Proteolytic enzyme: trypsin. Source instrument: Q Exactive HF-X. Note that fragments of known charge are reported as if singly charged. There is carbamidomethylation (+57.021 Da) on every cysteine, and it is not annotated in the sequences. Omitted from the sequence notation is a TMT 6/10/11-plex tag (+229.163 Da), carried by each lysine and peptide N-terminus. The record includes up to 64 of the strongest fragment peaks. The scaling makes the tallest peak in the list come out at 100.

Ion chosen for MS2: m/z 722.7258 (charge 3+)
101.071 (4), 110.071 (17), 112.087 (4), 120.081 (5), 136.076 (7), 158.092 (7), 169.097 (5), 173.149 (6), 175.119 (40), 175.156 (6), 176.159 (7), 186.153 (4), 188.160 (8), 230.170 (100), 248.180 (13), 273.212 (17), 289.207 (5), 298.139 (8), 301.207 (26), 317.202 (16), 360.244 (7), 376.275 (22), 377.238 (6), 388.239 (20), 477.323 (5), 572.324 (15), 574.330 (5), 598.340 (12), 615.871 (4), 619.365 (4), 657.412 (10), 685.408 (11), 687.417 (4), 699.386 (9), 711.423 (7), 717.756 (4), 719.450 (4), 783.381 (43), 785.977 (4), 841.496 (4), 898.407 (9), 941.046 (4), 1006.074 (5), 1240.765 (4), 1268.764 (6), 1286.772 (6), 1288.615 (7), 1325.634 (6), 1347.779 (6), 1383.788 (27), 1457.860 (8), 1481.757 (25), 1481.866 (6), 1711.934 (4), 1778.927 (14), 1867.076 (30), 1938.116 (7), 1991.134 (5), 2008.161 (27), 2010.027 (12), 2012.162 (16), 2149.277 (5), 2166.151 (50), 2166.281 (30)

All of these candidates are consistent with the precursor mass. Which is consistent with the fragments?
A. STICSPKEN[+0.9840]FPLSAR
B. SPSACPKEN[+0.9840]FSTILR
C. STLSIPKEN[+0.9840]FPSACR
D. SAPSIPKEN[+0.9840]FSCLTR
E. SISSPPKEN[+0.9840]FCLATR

Option D: SAPSIPKEN[+0.9840]FSCLTR. b and y ions that find a matching peak: 2 for A, 3 for B, 2 for C, 11 for D and 2 for E.

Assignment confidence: almost certain, 99%
Interpreted peaks:
* 112.087 = R-NH3 immonium
* 120.081 = F immonium
* 158.092 = y1-NH3
* 175.119 = y1
* 230.170 = cleaved tag
* 289.207 = a1
* 317.202 = b1
* 360.244 = a2
* 388.239 = b2
* 572.324 = b4
* 657.412 = a5
* 685.408 = b5
* 699.386 = internal PKEN[+0.9840]
* 783.381 = y6
* 898.407 = y7
* 1240.765 = a8
* 1268.764 = b8
* 1383.788 = b9
* 1481.757 = y10
* 1778.927 = y13
* 2166.151 = prec